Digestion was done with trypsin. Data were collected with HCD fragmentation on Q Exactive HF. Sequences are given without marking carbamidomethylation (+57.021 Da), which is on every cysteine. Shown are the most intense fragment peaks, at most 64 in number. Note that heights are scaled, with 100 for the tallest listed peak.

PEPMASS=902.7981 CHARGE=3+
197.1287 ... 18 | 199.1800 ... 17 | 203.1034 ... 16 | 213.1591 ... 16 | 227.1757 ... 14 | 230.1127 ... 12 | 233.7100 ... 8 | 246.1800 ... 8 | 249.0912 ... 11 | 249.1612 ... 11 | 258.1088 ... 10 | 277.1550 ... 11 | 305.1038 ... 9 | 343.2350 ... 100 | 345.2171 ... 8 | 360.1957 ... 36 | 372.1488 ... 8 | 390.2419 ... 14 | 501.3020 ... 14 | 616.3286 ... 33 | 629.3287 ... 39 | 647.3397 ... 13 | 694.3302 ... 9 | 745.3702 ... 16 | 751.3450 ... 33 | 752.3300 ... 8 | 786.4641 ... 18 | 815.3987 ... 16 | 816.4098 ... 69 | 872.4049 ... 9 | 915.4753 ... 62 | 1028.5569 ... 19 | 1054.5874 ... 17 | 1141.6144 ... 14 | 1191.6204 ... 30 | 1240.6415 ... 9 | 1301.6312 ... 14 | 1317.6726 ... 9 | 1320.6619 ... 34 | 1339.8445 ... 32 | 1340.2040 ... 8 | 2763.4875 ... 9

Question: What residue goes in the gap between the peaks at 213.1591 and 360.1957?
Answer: The separation is 147.0366, consistent with methionine (M) with oxidation at residue mass 147.0354.

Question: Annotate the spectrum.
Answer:
246.1800: y2
343.2350: y3
501.3020: y5
616.3286: y6
745.3702: y7
816.4098: y8
915.4753: y9
1028.5569: y10
1191.6204: y11
1320.6619: y12
213.1591: b2
360.1957: b3
647.3397: b6
629.3287: b6-18
815.3987: b8-18
197.1287: internal-PV
230.1127: internal-TQ
249.0912: internal-M(+15.99)T
249.1612: internal-YL-28
258.1088: internal-QE
277.1550: internal-YL

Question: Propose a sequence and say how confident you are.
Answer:
- VIM(+15.99)TSVGEGPVATQEYLVAEDGTPVK, probability 0.99

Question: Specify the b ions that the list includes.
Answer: b2, b3 and b6.

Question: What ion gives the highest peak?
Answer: Peak m/z 343.2350 -> y3: the last 3 residues (PVK), charge 1+.